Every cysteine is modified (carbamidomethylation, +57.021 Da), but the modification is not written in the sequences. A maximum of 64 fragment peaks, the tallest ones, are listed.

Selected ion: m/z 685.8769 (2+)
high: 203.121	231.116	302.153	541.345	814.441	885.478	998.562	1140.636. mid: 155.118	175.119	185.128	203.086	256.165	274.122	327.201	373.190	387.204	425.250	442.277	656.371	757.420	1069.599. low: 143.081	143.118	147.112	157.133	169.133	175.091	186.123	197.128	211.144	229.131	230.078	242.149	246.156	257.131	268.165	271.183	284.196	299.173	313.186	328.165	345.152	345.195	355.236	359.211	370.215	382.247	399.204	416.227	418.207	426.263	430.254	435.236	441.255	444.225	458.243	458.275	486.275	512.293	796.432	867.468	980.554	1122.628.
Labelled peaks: y1 +R 175.12 | y2 +A 246.16 | y4 +PV 442.28 | y5 +V 541.35 | y6 +D 656.37 | y7 +T 757.42 | y8 +G 814.44 | y9 +A 885.48 | y10 +L 998.56 | y11 +A 1069.60 | y12 +A 1140.64 | b2 +VM 231.12 | b3 +A 302.15 | b4 +A 373.19 | b5 +L 486.28 | y2-NH3 229.13 | y4-NH3 425.25 | y8-H2O 796.43 | y9-H2O 867.47 | y10-H2O 980.55 | y12-H2O 1122.63 | a2 203.12 | a4 345.20 | int(AA) 143.08 | int(AL-CO) 157.13 | int(VP-CO) 169.13 | int(MA-CO) 175.09 | int(AL) 185.13 | int(VP) 197.13 | int(MA) 203.09 | int(LAG) 242.15 | int(AAL) 256.17 | int(PVA) 268.17 | int(MAA) 274.12 | int(ALAG) 313.19 | int(AALA) 327.20 | int(MAAL) 387.20
Proposed peptides: {"VMAALAGTDVPVAR": "99%"}
Modifications: none
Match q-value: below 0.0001
Species: Cupriavidus metallidurans
Neutral mass: 1369.739 Da
Residues the ladder does not order: V1-M2, P11-V12

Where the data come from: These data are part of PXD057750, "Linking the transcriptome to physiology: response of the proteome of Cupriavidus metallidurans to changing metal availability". Taxon: Cupriavidus metallidurans CH34. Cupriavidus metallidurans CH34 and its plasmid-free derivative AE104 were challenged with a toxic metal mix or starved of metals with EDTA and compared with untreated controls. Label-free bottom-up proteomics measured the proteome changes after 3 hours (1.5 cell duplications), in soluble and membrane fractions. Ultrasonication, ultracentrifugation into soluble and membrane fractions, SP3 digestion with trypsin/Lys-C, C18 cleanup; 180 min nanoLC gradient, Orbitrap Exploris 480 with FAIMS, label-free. Recorded for this sample: medium: Tris-buffered mineral salt medium with sodium gluconate. The proteins were cleaved with trypsin. Instrument used: Orbitrap Exploris 480. Fragmentation used: HCD.